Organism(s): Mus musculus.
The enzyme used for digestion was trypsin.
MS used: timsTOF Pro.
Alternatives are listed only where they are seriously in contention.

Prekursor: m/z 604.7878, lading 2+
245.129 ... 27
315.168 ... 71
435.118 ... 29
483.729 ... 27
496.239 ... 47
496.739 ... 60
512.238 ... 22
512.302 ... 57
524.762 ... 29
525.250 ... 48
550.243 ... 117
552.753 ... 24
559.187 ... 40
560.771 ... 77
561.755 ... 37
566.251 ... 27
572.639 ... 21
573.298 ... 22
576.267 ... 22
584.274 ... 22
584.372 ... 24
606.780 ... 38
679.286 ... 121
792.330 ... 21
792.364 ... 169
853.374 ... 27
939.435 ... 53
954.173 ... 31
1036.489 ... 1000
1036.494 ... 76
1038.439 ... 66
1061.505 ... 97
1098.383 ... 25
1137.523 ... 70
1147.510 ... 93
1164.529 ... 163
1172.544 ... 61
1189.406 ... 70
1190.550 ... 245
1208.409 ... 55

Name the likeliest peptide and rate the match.
#1 ATPFIEC(+57.02)SGAR (prob. 99%)

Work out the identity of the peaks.
internal-PF 245.129; y5 550.243; y6 679.286; y7 792.364; y8 939.435; y9 1036.489; y10 1137.523

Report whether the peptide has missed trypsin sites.
There are none.

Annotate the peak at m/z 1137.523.
What appears at m/z 1137.523 is y10, namely the last 10 residues (TPFIECSGAR), charge 1+.